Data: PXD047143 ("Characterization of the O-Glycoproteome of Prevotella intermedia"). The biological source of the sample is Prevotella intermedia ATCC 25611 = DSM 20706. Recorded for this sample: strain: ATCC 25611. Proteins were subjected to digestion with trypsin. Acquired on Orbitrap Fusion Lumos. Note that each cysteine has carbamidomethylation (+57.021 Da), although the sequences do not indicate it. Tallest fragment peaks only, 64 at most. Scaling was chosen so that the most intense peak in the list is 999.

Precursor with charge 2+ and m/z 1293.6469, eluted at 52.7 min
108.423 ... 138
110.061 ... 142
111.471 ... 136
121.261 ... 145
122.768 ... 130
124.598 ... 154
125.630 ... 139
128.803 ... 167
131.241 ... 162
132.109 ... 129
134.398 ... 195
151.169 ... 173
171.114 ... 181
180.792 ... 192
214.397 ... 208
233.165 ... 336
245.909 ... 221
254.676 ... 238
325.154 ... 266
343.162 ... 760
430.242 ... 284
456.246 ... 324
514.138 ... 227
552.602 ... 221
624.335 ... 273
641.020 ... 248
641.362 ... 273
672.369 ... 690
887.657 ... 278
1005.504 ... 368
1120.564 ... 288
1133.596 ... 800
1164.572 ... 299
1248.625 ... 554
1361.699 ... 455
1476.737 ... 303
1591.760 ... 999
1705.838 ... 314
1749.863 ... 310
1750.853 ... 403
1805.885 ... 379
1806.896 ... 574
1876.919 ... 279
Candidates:
* FISSQFATLDDIDKFADEISPAR 0.90
Modified residues: none
Monoisotopic mass: 2585.2649 Da
Error: +5.5 ppm
Matched intensity: 45%
Bonds covered: 10 of 22
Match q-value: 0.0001
Observed mass: 2585.279 Da
What each peak is:
- y4, 430.24
- y6, 672.37
- y9, 1005.50
- y10, 1133.60
- y11, 1248.63
- y12, 1361.70
- y13, 1476.74
- y14, 1591.76
- y16, 1805.89
- y17, 1876.92
- a2, 233.17
- y16+i, 1806.90